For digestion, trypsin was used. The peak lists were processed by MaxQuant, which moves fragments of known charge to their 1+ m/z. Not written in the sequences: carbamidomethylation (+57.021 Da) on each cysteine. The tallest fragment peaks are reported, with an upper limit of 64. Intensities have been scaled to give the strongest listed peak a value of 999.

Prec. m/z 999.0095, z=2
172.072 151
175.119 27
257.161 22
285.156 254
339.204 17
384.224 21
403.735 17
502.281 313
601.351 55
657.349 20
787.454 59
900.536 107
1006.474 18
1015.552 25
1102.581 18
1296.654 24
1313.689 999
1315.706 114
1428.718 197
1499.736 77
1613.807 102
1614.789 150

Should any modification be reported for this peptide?
No, nothing to report.

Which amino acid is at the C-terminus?
R (arginine).

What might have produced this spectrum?
GNLVNADPNSDLSVVPVMR, 99%

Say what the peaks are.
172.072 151 b2
175.119 27 y1
257.161 22 a3
285.156 254 b3
339.204 17 ?
384.224 21 b4
403.735 17 ?
502.281 313 y4
601.351 55 y5
657.349 20 y12^2
787.454 59 y7
900.536 107 y8
1006.474 18 ?
1015.552 25 y9
1102.581 18 ?
1296.654 24 y12-NH3
1313.689 999 y12
1315.706 114 ?
1428.718 197 y13
1499.736 77 ?
1613.807 102 y15
1614.789 150 ?

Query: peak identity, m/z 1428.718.
Ion: y13. m/z: 1428.718. Corresponds to the last 13 residues (DPNSDLSVVPVMR), charge 1+.